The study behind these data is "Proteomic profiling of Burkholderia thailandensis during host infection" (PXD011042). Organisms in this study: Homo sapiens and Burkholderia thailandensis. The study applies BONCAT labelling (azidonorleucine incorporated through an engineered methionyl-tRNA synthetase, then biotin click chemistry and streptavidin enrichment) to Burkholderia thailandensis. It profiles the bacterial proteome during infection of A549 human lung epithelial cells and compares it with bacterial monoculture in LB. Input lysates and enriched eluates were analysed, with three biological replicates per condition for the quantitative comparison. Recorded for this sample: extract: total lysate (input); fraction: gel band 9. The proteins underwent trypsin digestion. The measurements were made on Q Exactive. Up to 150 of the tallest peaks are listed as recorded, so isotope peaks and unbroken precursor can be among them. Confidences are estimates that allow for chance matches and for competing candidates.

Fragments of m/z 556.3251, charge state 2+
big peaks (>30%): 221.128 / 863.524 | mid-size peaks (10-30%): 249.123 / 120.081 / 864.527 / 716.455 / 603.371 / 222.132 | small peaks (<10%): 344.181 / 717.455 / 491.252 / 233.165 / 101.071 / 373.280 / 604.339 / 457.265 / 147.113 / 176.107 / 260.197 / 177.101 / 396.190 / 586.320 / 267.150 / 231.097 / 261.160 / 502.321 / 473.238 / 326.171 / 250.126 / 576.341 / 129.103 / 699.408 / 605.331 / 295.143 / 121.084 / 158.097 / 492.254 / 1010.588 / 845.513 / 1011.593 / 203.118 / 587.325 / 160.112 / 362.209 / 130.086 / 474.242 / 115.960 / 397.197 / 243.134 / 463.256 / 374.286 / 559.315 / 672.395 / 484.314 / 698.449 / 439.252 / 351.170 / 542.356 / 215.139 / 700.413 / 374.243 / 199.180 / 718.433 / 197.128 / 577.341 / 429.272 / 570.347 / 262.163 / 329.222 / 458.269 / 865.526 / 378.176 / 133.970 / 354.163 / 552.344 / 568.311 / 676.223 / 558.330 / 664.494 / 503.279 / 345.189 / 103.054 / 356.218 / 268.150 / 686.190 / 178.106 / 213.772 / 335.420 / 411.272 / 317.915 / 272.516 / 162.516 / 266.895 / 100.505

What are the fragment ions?
a_2 = 221.128, y_7 = 863.524, b_2 = 249.123, imm(F) = 120.081, y_7 isotope = 864.527, y_6 = 716.455, y_5 = 603.371, a_2 isotope = 222.132, LTE internal = 344.181, y_6 isotope = 717.455, FLTE internal = 491.252, FL-CO internal = 233.165, y_3 = 373.280, LTEL internal = 457.265, y_1 = 147.113, y_2 = 260.197, b_3 = 396.190, FF-CO internal = 267.150, TE internal = 231.097, FL internal = 261.160, y_4 = 502.321, LTE-H2O internal = 326.171, b_2 isotope = 250.126, y_1-H2O = 129.103, FF internal = 295.143, imm(F) isotope = 121.084, FLTE internal isotope = 492.254, y_8 = 1010.588, y_7-H2O = 845.513, y_8 isotope = 1011.593, FLT internal = 362.209, y_1-NH3 = 130.086, b_3 isotope = 397.197, EL internal = 243.134, y_3 isotope = 374.286, y_4-H2O = 484.314, y_6-H2O = 698.449, LT internal = 215.139, LT-H2O internal = 197.128, FL internal isotope = 262.163, LTEL internal isotope = 458.269, y_7 2nd isotope = 865.526, b_3-H2O = 378.176, ELL internal = 356.218

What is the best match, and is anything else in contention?
TFFLTELLK
Certainty: high

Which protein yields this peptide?
NADH-quinone oxidoreductase subunit I (nuoI, Q2SZM7, Burkholderia thailandensis), residues 10 to 18.

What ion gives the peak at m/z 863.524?
That peak, m/z 863.524, is y_7: the last 7 residues (FLTELLK), charge 1+.

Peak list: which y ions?
y1, y2, y3, y4, y5, y6, y7 and y8.